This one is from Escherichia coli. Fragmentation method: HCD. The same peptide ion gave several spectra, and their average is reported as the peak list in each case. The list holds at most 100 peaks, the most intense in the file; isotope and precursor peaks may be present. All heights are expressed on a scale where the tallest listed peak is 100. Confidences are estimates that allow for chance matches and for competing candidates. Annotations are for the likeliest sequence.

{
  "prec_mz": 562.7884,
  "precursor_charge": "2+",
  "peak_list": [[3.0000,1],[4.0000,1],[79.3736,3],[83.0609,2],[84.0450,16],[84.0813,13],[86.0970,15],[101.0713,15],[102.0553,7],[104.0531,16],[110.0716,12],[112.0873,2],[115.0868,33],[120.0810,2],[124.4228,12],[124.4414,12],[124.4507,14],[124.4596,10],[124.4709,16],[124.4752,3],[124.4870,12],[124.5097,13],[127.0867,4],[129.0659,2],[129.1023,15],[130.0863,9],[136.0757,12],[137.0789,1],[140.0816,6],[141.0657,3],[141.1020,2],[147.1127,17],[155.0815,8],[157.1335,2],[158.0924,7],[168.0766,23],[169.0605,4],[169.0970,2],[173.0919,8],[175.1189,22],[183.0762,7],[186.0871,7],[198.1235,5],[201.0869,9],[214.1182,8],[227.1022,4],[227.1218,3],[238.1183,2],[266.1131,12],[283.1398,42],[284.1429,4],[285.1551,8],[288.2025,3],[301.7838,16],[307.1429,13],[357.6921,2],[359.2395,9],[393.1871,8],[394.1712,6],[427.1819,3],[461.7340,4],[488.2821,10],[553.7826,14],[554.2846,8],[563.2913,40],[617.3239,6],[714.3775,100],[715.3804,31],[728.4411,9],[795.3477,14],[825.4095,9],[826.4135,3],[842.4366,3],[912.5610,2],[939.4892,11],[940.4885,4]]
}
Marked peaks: y1 (175.1189), y2 (288.2025), y3 (359.2395), y4 (488.2821), y5 (617.3239), y6 (714.3775), y6^2 (357.6921), y7 (842.4366), y8 (939.4892), b2 (186.0871), b3 (283.1398), y7-17 (825.4095), y8-17^2 (461.7340), b2-18 (168.0766), b2-17 (169.0605), b3-17 (266.1131), b4-18 (393.1871), b4-17 (394.1712), a1 (101.0713), a2 (158.0924), p-18^2 (553.7826), internal GP-28 (127.0867), internal GP (155.0815), internal EA-28 (173.0919), internal EA-18 (183.0762), internal EA (201.0869), internal PE (227.1022), internal PEEA (427.1819), immonium E-18 (84.0450), immonium L/I (86.0970), immonium E (102.0553), immonium R-17 (112.0873), b3+i (284.1429), p-18^2+i (554.2846), y6+i (715.3804), y7-17+i (826.4135), y8+i (940.4885)
Assignment: QGPQPEEAIR
Match probability: 99%
Modified residues: none; Chemical formula: C47H77N15O17; Monoisotopic mass: 1123.5622 Da; Share of listed intensity explained: 55%; Backbone bonds with an ion: 8 of 9; Protein match: Chaperedoxin (cnoX, P77395); Location: 94-103; Organism: Escherichia coli; Order not shown by the fragments: Q1-G2